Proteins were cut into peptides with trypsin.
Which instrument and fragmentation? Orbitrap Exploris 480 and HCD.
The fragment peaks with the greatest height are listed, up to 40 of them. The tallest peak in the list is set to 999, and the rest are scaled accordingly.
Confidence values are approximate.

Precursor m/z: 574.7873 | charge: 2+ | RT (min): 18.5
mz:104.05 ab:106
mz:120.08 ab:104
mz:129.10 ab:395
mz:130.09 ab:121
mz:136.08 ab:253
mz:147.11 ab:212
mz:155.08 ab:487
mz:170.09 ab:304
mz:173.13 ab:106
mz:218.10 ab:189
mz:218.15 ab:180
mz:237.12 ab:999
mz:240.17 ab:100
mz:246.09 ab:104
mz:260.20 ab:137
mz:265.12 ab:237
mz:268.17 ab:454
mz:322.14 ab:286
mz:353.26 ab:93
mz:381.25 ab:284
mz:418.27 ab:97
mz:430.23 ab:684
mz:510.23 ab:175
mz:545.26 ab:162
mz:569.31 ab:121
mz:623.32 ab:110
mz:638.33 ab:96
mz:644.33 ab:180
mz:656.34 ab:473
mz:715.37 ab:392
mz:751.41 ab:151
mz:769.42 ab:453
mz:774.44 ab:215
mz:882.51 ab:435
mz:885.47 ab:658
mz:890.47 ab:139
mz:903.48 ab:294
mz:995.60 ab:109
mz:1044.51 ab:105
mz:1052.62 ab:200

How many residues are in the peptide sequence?
Residue count: 10.

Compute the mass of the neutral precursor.
Mass (neutral) 1147.560 Da, computed as (m/z − 1.00728) × 2.

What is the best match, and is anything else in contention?
NMEENLSLAK - high, 99%

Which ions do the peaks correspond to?
y8-H2O: 885.47
y1-H2O: 129.10
y8: 903.48
y7: 774.44
y1: 147.11
a2: 218.10
y2: 218.15
y1-NH3: 130.09
Imm-M: 104.05
b2: 246.09
y4: 418.27

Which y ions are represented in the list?
y1, y2, y4, y7 and y8.

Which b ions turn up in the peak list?
b2.

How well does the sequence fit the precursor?
Error in ppm: +5.0 (calculated m/z 574.7844).

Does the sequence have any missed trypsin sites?
No missed cleavages.